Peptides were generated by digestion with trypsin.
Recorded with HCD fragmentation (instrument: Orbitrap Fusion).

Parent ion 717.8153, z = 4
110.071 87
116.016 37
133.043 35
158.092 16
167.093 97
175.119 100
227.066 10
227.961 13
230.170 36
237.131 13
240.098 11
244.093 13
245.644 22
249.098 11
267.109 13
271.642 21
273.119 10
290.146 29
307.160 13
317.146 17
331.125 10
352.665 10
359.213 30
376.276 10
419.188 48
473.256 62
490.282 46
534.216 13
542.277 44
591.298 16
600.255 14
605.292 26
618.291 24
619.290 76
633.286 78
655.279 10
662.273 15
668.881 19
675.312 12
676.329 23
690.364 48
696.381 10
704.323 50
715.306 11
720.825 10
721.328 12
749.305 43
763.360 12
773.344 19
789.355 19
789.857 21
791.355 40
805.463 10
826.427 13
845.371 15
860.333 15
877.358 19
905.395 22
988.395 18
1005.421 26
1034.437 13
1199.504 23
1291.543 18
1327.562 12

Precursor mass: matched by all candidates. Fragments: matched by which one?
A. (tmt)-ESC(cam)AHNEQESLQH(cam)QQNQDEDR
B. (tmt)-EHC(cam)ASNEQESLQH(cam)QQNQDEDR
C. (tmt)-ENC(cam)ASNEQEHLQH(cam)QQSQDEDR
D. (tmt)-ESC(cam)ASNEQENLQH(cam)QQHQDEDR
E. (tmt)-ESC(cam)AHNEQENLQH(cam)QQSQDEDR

Option C. b and y ions with a match: 6 for A, 6 for B, 21 for C, 6 for D and 13 for E.

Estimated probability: 90%
Assigned peaks: 110.071 (imm H), 133.043 (imm C(cam)), 158.092 (y1-NH3), 175.119 (y1), 230.170 (cleaved tag), 244.093 (int NE), 249.098 (int EH-H2O), 267.109 (int EH), 273.119 (y2-NH3), 290.146 (y2), 331.125 (int SNE), 359.213 (b1), 419.188 (y3), 473.256 (b2), 534.216 (y4), 600.255 (y9++), 605.292 (a3), 633.286 (b3), 662.273 (y5), 676.329 (a4), 704.323 (b4), 720.825 (y11++), 721.328 (y11++ iso1), 749.305 (y6), 763.360 (a5), 773.344 (b5-H2O), 789.355 (y12++), 789.857 (y12++ iso1), 791.355 (b5), 845.371 (y13-NH3++), 860.333 (y7-NH3), 877.358 (y7), 905.395 (b6), 988.395 (y8-NH3), 1005.421 (y8), 1034.437 (b7), 1199.504 (y9), 1291.543 (b9), 1327.562 (y10)